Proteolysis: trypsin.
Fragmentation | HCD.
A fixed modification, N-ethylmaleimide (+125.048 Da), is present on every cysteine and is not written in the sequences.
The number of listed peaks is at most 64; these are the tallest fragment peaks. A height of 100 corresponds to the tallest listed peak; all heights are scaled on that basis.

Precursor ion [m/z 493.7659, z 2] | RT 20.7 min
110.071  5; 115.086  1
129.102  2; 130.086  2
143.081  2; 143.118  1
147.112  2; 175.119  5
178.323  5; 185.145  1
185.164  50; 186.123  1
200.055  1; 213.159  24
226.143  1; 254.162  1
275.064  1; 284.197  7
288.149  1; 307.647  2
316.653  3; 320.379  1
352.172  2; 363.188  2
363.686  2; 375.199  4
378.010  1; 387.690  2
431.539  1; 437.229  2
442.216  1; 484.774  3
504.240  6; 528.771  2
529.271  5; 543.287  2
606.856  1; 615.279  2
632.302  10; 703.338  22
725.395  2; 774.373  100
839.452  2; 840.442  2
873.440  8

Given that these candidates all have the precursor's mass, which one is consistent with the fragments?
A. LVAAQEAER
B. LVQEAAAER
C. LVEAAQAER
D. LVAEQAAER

A - LVAAQEAER.

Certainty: confident, 99%
Fragment matches: 175.119 = y1+; 375.199 = y3+; 504.240 = y4+; 632.302 = y5+; 316.653 = y5++; 703.338 = y6+; 352.172 = y6++; 774.373 = y7+; 387.690 = y7++; 873.440 = y8+; 437.229 = y8++; 213.159 = b2+; 284.197 = b3+; 615.279 = y5-NH3+; 307.647 = y5-H2O++; 185.164 = a2+; 115.086 = internal-AA-CO; 143.081 = internal-AA